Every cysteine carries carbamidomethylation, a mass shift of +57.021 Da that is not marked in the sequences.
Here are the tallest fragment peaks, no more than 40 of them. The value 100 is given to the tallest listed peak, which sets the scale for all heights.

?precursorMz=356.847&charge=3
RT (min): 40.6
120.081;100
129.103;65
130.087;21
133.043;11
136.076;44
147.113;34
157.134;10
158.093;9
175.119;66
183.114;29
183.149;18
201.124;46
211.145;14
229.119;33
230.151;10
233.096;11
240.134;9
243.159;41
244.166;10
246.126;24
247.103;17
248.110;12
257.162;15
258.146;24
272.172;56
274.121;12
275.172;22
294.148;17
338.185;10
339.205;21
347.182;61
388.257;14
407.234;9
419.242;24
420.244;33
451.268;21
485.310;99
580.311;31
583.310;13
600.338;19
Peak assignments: y1-H2O at 129.103, y1-NH3 at 130.087, immonium C(cam) at 133.043, y1 at 147.113, y2-CH4SO at 230.151, y2 at 294.148, y3 at 407.234
Possible peptides: {"MKELCIM(ox)K": "90%"}
Molecular formula: C44H81N11O13S3; Calculated monoisotopic mass: 1067.5177 Da; Explained intensity: 15%; Cleavages seen: 3 of 7; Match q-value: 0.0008; Order not fixed by the main ion series: M1-C5

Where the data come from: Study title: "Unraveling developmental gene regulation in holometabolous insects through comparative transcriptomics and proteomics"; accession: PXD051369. The sample was obtained from Bombyx mori. Recorded for this sample: material: whole animal; time: pupa, day 3 post-pupation; stage: pupa. For digestion, trypsin was used. Acquisition details: instrument Orbitrap Exploris 480, fragmentation HCD.